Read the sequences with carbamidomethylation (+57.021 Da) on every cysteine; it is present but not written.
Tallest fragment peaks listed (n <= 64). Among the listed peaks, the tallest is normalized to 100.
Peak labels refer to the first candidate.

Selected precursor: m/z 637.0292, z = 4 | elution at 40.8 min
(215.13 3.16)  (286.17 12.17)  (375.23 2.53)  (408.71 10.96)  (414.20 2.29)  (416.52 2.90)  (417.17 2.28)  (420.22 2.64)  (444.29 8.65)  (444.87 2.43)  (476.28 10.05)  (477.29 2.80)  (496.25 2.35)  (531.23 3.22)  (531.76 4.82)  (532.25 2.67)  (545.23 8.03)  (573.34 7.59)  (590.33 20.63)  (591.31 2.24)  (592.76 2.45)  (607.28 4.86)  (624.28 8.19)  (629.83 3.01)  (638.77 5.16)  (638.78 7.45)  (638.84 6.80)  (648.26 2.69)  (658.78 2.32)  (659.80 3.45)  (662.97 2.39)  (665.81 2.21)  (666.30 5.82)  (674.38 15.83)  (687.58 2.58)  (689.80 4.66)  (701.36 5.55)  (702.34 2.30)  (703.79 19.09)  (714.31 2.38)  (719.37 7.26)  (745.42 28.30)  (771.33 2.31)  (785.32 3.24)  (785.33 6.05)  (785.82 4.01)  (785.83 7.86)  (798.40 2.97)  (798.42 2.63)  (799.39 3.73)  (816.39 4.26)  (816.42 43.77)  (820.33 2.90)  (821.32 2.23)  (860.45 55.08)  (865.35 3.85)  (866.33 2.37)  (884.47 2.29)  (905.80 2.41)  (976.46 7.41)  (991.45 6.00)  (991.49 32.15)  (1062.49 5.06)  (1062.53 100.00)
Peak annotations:
y3: 375.23
y7 2+: 408.71
y4: 476.28
b9 2+: 545.23
y5: 590.33
y6-H2O: 701.36
y6-NH3: 702.34
b11 2+: 703.79
y6: 719.37
b12 2+: 785.33
b12 2+ isotope: 785.83
y7-H2O: 798.42
y7-NH3: 799.39
y7: 816.42
b13 2+: 865.35
y8: 976.46
Best hit: TGKPTCHFCWMYCPENTVTR (prob. 90%)
Molecular formula: C109H161N31O32S4 | Calculated mass: 2544.0807 Da | Precursor mass error: +2.8 ppm | Explained intensity: 29% | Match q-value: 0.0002 | Organism: Candidatus Lokiarchaeum

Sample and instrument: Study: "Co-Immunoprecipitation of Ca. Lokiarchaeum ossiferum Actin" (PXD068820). Source organism: Candidatus Lokiarchaeum ossiferum. The sample was digested using trypsin. Measurements were performed with timsTOF HT as the instrument.